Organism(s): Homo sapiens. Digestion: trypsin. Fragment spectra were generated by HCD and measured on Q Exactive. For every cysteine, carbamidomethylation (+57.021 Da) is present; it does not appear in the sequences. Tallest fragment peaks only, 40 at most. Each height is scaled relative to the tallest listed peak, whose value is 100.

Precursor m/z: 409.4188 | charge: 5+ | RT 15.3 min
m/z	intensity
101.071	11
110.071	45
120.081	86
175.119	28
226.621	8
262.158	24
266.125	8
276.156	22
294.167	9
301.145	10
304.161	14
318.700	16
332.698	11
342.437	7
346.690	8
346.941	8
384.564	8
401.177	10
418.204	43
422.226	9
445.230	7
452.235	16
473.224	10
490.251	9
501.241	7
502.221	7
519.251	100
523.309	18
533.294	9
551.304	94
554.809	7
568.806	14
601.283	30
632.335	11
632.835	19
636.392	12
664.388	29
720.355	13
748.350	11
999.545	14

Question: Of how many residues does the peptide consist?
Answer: The peptide has 17 residues.

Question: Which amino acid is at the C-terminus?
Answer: Arginine, written R.

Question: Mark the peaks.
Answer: 175.119 y1 +R | 304.161 y2 +E | 418.204 y3 +N | 519.251 y4 +T | 632.335 y5 +I | 294.167 b2 +RH | 452.235 b4 +TG | 226.621 b4++ | 551.304 b5 +V | 276.156 b5++ | 664.388 b6 +I | 332.698 b6++ | 999.545 b9 +PTH | 568.806 b10++ +H | 632.835 b11++ +Q | 422.226 b11+++ | 401.177 y3-NH3 | 501.241 y4-H2O | 502.221 y4-NH3 | 445.230 y7-H2O++ | 533.294 b5-H2O | 523.309 a5 | 636.392 a6 | 266.125 internal HQ | 473.224 internal PTHH | 601.283 internal PTHHQ | 748.350 internal PTHHQF | 101.071 Q immonium | 110.071 H immonium | 120.081 F immonium

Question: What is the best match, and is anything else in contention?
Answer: RHTGVIPTHHQFITNER
Posterior probability: 99%

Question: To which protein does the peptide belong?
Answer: Sorbin and SH3 domain-containing protein 1 (SORBS1, Q9BX66), residues 760 to 776.

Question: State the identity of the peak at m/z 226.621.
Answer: The peak at m/z 226.621 is b4++: the first 4 residues (RHTG), charge 2+.